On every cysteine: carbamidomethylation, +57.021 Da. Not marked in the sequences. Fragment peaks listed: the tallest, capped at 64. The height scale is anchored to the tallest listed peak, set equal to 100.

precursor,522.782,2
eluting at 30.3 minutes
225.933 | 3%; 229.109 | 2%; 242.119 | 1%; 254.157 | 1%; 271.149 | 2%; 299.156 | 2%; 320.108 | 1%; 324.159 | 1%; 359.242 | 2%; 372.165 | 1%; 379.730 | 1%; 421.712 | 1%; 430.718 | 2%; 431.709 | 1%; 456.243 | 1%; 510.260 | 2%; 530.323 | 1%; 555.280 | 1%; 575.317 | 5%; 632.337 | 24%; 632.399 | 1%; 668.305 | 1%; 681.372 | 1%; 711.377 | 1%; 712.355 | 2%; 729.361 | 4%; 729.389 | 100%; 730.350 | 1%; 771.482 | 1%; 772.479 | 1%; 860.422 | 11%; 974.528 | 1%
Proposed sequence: ALMPGSELAR
Confidence in the match: 99%
Not ruled out: none in contention
Chemical formula: C44H77N13O14S
Theoretical neutral mass: 1043.5434 Da
Explained intensity: 83%
Backbone bonds with an ion: 5 of 9
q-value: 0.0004
Organism: Chlamydomonas reinhardtii
Precursor neutral mass: 1043.549 Da
Order not fixed by the main ion series: A1-L2, S6-E7, L8-R10
Peak labels: y3 (359.242); y5 (575.317); y6 (632.337); y7 (729.389); y8 (860.422); y8 2+ (430.718); y7-H2O (711.377); y7-NH3 (712.355); y8-H2O 2+ (421.712); b7-H2O (668.305); PGSELA internal (555.280)

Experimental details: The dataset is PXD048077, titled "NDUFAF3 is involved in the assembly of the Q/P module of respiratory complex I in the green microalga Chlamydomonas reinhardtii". The analysed material came from Chlamydomonas reinhardtii. Recorded for this sample: material: purified mitochondria; extract: immunoprecipitation eluate. Digestion enzyme: trypsin. MS/MS acquired on Q Exactive.